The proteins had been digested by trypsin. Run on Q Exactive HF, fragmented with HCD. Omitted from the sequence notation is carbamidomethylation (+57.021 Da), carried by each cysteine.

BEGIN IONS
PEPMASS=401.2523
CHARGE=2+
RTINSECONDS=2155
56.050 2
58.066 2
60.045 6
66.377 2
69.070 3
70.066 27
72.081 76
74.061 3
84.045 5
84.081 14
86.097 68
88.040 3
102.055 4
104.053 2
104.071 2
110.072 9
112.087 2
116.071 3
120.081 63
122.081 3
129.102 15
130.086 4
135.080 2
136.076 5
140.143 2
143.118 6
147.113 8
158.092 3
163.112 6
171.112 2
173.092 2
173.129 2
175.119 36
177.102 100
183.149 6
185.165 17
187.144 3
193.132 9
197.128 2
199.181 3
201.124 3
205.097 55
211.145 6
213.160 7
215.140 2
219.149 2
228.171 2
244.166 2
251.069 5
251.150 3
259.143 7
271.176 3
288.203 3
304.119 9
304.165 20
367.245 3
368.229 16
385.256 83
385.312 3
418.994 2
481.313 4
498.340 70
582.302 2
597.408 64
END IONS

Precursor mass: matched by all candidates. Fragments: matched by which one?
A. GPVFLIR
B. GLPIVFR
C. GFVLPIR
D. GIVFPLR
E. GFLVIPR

C = GFVLPIR. Count the b and y ions that match: 2 for A, 2 for B, 7 for C, 4 for D and 4 for E.

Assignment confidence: firm
Peaks accounted for: 175.119 (y1 +R), 288.203 (y2 +I), 385.256 (y3 +P), 498.340 (y4 +L), 597.408 (y5 +V), 205.097 (b2 +GF), 304.165 (b3 +V), 158.092 (y1-NH3), 271.176 (y2-NH3), 367.245 (y3-H2O), 368.229 (y3-NH3), 481.313 (y4-NH3), 177.102 (a2), 183.149 (int LP-CO), 185.165 (int VL-CO), 211.145 (int LP), 213.160 (int VL), 70.066 (immonium P), 72.081 (immonium V), 86.097 (immonium L/I), 112.087 (immonium R-NH3), 120.081 (immonium F)